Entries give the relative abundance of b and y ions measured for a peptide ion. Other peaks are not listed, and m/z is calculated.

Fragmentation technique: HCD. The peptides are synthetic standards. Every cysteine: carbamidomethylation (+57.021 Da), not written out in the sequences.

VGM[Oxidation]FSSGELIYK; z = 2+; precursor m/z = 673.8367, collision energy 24
147.113 / 150 y1
157.097 / 70 b2
304.133 / 569 b3
310.176 / 480 y2
423.260 / 140 y3
451.201 / 180 b4
522.274 / 10 y9^2
536.344 / 90 y4
538.233 / 90 b5
595.792 / 639 y10^2
624.302 / 290 y11^2
625.265 / 40 b6
665.387 / 30 y5
722.408 / 280 y6
809.440 / 529 y7
811.329 / 40 b8
896.472 / 929 y8
924.413 / 90 b9
1037.497 / 160 b10
1043.541 / 999 y9
1190.576 / 40 y10
1200.561 / 50 b11
1247.598 / 180 y11

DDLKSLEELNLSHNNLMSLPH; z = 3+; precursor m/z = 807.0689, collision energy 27
156.077 / 333 y1
253.130 / 999 y2
453.246 / 67 y4
531.761 / 133 y9^2
575.277 / 67 y10^2
745.383 / 67 y13^2
801.399 / 599 b7
861.918 / 67 b15^2
874.425 / 133 y15^2
918.460 / 133 b16^2
925.456 / 67 y8
930.967 / 133 y16^2
974.483 / 466 y17^2
1027.497 / 133 b18^2
1038.531 / 133 y18^2
1084.039 / 133 b19^2

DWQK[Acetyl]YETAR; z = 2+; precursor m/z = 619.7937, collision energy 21
175.119 / 110 y1
246.156 / 150 y2
302.114 / 519 b2
347.204 / 310 y3
430.172 / 260 b3
469.241 / 919 y7^2
476.246 / 460 y4
562.280 / 240 y8^2
600.278 / 470 b4
639.310 / 949 y5
763.341 / 110 b5
809.415 / 999 y6
892.384 / 120 b6
937.474 / 769 y7

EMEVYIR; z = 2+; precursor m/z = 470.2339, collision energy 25
175.119 / 170 y1
261.090 / 80 b2
275.671 / 20 y4^2
288.203 / 230 y2
340.192 / 10 y5^2
390.133 / 40 b3
405.713 / 30 y6^2
451.266 / 999 y3
550.335 / 430 y4
679.377 / 549 y5
810.418 / 30 y6

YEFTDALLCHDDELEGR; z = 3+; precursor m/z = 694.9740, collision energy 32
175.119 / 293 y1
232.140 / 379 y2
293.113 / 999 b2
361.183 / 121 y3
474.267 / 155 y4
485.715 / 172 y8^2
565.730 / 293 y9^2
603.310 / 258 y5
622.272 / 413 y10^2
678.814 / 241 y11^2
714.333 / 465 y12^2
718.337 / 258 y6
771.846 / 568 y13^2
822.370 / 534 y14^2
833.364 / 413 y7
895.904 / 879 y15^2
960.426 / 155 y16^2
970.422 / 586 y8
1130.453 / 913 y9
1243.537 / 465 y10
1356.621 / 155 y11

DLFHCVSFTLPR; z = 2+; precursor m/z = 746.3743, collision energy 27
229.118 / 158 b2
272.172 / 158 y2
385.256 / 53 y3
486.303 / 53 y4
513.246 / 263 b4
558.785 / 999 y9^2
632.319 / 473 y10^2
633.372 / 105 y5
673.276 / 158 b5
688.861 / 158 y11^2
720.404 / 368 y6
772.345 / 105 b6
819.472 / 263 y7
979.503 / 579 y8
1116.562 / 210 y9

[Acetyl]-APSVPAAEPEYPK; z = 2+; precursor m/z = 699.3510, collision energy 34
147.113 / 40 y1
211.108 / 80 b2
244.166 / 180 y2
298.140 / 120 b3
397.208 / 20 b4
407.229 / 80 y3
501.251 / 190 y9^2
550.785 / 20 y10^2
633.324 / 390 y5
762.367 / 40 y6
833.404 / 100 y7
904.441 / 80 y8
1001.494 / 999 y9
1187.594 / 20 y11

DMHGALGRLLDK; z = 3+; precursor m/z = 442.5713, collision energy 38
147.113 / 999 y1
247.075 / 55 b2
262.140 / 647 y2
351.219 / 55 y6^2
375.224 / 148 y3
384.134 / 537 b3
407.761 / 278 y7^2
419.703 / 462 b8^2
441.155 / 240 b4
471.790 / 684 y9^2
488.308 / 130 y4
512.192 / 222 b5
532.787 / 74 b10^2
540.320 / 481 y10^2
590.301 / 55 b11^2
625.276 / 55 b6
644.409 / 37 y5
682.298 / 19 b7
701.430 / 684 y6
885.552 / 185 y8
942.573 / 666 y9

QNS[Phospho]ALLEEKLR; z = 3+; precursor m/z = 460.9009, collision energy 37
175.119 / 470 y1
208.653 / 30 y3^2
243.109 / 40 b2
273.174 / 40 y4^2
288.203 / 360 y2
337.695 / 40 y5^2
394.237 / 310 y6^2
416.298 / 390 y3
450.779 / 120 y7^2
481.144 / 30 b4
486.298 / 30 y8^2
545.341 / 629 y4
674.383 / 999 y5
787.467 / 589 y6
900.551 / 140 y7
971.588 / 20 y8

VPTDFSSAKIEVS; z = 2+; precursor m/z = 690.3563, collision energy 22
197.128 / 91 b2
205.118 / 182 y2
560.271 / 91 b5
588.301 / 454 b11^2
637.835 / 999 b12^2
640.822 / 726 y12^2
820.441 / 91 y8
1175.594 / 91 b11
1183.584 / 91 y11

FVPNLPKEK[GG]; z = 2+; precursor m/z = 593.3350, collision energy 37
247.144 / 50 b2
308.177 / 20 y4^2
470.267 / 140 y7^2
518.293 / 80 y3
615.346 / 999 y4
728.430 / 210 y5
842.473 / 190 y6
939.526 / 250 y7

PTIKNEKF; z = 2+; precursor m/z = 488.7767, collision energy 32
166.086 / 689 y1
199.108 / 999 b2
294.181 / 779 y2
312.192 / 60 b3
389.727 / 120 y6^2
406.237 / 949 b7^2
440.250 / 230 y7^2
537.267 / 420 y4
554.330 / 110 b5
665.362 / 859 y5
683.372 / 360 b6
778.446 / 639 y6
879.493 / 809 y7